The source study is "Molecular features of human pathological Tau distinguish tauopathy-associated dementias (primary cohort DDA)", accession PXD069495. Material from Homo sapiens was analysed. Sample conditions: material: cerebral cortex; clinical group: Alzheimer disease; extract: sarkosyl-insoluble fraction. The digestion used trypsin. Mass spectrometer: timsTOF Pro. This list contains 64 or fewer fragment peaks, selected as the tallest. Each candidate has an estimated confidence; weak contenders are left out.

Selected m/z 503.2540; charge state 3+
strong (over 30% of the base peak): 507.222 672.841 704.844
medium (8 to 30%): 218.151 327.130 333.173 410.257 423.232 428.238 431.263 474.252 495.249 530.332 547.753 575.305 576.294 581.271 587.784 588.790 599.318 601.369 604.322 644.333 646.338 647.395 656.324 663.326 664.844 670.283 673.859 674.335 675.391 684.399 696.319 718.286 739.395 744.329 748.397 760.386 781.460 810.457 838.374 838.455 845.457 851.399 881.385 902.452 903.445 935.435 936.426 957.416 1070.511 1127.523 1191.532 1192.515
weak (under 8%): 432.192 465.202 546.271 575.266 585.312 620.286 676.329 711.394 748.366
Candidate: VGLM(ox)RPPAYC(pam)DAK
Match confidence: very strong, 98%
Formula: C65H106N18O19S2 | Monoisotopic mass: 1506.7323 Da | Intensity explained: 37% | Bond coverage: 9 of 12 | Species: Homo sapiens | Precursor neutral mass: 1506.740 Da | Residues the ladder does not order: L3-M4, P7-A8, A12-K13
Fragment annotation: y2 (218.151), y3 (333.173), y4 (507.222), y5 (670.283), y7 (838.374), y8 (935.435), y9++ (546.271), y11++ (676.329), y12++ (704.844), b8 (838.455), y5-NH3++ (327.130), y11-CH4SO++ (644.333), y12-CH4SO++ (672.841), y12-NH3++ (696.319), GLM(ox)R internal (474.252), PPAYC(pam)D internal (718.286)